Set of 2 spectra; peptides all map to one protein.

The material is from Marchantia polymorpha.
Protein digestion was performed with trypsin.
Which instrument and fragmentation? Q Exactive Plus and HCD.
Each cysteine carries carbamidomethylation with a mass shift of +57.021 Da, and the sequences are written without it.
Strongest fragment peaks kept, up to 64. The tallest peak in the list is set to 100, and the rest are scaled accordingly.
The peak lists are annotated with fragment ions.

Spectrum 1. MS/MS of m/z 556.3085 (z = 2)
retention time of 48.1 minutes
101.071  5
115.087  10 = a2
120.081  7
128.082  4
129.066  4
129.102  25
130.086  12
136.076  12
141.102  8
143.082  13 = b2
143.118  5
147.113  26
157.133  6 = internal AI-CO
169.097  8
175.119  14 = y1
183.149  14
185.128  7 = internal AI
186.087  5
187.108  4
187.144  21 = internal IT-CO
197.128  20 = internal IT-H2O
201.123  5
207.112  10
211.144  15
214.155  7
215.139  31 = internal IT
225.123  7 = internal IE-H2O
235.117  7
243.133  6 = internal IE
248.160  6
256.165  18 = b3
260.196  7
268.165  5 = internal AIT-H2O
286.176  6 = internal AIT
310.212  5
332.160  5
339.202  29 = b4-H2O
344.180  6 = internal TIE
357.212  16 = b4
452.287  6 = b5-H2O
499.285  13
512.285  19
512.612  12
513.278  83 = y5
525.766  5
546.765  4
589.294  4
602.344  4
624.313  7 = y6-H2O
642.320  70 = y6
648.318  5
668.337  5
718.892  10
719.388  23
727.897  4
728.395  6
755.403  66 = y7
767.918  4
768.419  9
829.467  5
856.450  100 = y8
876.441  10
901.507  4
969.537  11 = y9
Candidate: AAITIEPSGPR - 99%

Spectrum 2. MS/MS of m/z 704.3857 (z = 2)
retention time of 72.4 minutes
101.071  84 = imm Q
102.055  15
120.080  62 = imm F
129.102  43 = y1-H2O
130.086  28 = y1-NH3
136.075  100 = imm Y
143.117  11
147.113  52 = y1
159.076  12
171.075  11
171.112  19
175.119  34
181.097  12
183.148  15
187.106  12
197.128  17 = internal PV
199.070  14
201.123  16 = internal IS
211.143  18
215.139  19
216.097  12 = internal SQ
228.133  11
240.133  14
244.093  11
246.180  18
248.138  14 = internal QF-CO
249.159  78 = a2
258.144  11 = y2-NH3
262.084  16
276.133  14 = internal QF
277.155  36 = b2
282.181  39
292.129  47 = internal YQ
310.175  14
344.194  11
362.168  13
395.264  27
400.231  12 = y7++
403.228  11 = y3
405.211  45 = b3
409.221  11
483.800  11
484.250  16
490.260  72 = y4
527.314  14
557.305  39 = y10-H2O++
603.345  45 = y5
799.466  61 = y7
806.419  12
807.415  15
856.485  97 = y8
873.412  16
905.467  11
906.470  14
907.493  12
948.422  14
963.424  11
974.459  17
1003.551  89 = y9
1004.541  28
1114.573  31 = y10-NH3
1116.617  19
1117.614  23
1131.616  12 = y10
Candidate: IYQFGPVISQQK - 99%

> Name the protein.
RNA helicase (AXG93_4085s1010, A0A176WHG4).

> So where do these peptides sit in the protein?
AAITIEPSGPR (100-110), IYQFGPVISQQK (315-326).

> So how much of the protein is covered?
23 of 627 residues covered (4%).